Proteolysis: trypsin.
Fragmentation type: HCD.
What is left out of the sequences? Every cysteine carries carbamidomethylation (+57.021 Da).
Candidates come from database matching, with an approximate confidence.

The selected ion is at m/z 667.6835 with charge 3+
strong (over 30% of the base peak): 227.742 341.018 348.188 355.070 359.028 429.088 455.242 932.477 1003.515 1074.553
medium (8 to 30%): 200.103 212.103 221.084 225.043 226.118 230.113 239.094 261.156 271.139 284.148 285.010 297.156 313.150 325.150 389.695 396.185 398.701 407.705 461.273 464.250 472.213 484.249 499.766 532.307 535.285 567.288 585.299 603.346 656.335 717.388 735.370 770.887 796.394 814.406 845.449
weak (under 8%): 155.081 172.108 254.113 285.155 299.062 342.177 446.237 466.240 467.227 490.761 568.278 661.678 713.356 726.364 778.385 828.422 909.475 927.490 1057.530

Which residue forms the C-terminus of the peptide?
K = lysine.

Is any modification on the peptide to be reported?
Negative.

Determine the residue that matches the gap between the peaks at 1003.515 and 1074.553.
The interval measures 71.038 and matches alanine (A), residue mass 71.037.

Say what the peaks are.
{"y2": 261.156, "y3": 348.188, "y4": 461.273, "y5": 532.307, "y6": 603.346, "y7": 717.388, "y8": 845.449, "y9": 932.477, "y10": 1003.515, "y11": 1074.553, "b2": 200.103, "b3": 271.139, "b4": 342.177, "b6": 484.249, "b7": 585.299, "b8": 713.356, "b9": 814.406, "b10": 927.490, "y8-NH3": 828.422, "y11-NH3": 1057.530, "b3-NH3": 254.113, "b4-NH3": 325.150, "b5-NH3": 396.185, "b6-H2O": 466.240, "b6-NH3": 467.227, "b7-H2O": 567.288, "b7-NH3": 568.278, "b9-H2O": 796.394, "b10-H2O": 909.475, "a2": 172.108, "prec-H2O+++": 661.678, "int. AAS-H2O": 212.103, "int. AAS": 230.113, "int. AAAA": 285.155}

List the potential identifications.
QAAAAATQTIAASQNAAISNK (confidence 0.99)

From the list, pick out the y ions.
y2, y3, y4, y5, y6, y7, y8, y9, y10 and y11.

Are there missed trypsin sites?
Missed cleavages: none.

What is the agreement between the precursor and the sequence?
Calculated m/z: 667.6835; error: 0.0 ppm.